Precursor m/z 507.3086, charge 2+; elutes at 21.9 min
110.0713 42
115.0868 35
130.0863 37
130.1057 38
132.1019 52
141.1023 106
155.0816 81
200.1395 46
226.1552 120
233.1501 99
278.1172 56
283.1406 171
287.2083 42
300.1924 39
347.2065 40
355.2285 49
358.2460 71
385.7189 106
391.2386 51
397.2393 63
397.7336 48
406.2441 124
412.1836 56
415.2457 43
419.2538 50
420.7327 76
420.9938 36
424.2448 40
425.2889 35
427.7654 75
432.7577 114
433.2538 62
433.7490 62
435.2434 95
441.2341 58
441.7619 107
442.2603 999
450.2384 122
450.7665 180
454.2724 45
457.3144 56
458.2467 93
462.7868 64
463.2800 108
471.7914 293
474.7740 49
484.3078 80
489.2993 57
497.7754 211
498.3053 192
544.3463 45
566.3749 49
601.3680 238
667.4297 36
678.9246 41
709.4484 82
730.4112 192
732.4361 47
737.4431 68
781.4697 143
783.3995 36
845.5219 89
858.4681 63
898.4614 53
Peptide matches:
- APLRKTNTL	99%
Elemental formula: C44H80N14O13
Error: -0.3 ppm
Cleavages seen: 7 of 8
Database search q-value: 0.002
Protein match: Mastermind-like protein 2 (MAML2, Q8IZL2)
Protein's organism: Homo sapiens
Precursor neutral mass: 1012.603 Da
Stretches of unproven order: R4-K5
Annotation: {"y1 +L": 132.1019, "y2 +T": 233.1501, "y6": 732.4361, "y7 +L": 845.5219, "y8^2 +P": 471.7914, "b5": 566.3749, "b6 +T": 667.4297, "b7 +N": 781.4697, "b7^2": 391.2386, "b8^2 +T": 441.7619, "y8-H2O^2": 462.7868, "y8-NH3^2": 463.2800, "b8-H2O^2": 432.7577, "b8-NH3^2": 433.2538, "a2": 141.1023, "precursor-H2O^2": 498.3053}

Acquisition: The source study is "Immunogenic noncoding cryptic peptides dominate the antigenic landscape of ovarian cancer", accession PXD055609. Species sampled: Homo sapiens. Recorded for this sample: clinical group: metastatic ovarian cancer; extract: HLA class I immunopeptidome. No protease step here; the peptides were measured undigested. These are HCD spectra acquired on Orbitrap Eclipse.